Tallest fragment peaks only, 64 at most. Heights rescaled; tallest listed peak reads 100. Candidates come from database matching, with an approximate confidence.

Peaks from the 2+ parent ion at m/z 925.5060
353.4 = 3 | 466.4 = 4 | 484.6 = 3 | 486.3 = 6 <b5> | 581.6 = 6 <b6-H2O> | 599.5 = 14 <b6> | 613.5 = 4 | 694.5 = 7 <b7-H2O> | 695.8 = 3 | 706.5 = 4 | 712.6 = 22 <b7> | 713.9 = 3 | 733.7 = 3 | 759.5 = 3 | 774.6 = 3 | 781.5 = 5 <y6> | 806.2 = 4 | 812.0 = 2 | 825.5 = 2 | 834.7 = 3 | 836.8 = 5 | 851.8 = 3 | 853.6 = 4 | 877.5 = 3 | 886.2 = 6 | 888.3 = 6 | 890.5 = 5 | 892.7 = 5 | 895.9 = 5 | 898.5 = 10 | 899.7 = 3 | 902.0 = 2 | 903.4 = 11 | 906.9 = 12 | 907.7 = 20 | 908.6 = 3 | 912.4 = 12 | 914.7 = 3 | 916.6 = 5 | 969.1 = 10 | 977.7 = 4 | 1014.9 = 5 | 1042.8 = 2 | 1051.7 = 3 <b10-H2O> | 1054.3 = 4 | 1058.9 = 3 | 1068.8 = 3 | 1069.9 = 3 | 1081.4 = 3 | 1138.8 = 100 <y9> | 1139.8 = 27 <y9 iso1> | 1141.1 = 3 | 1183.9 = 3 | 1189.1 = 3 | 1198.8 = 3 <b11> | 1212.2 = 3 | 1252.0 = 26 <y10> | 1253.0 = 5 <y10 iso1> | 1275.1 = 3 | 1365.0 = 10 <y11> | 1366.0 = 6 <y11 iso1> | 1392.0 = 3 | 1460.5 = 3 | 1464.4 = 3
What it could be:
* DSIAVLLPIFENYLSR: strong
Molecular formula: C86H136N20O25
Theoretical neutral mass: 1848.9985 Da
Bonds covered: 5 of 15
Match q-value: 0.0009
Neutral mass: 1848.997 Da

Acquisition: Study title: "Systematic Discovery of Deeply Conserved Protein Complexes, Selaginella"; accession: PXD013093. Sample: Selaginella moellendorffii. Recorded for this sample: run type: fraction series; material: green tissue; extract: native protein extract, size exclusion chromatography; fraction: SEC fraction 12. The protease here was trypsin. Instrument: Orbitrap Fusion Lumos. Fragment tolerance: 0.5 m/z.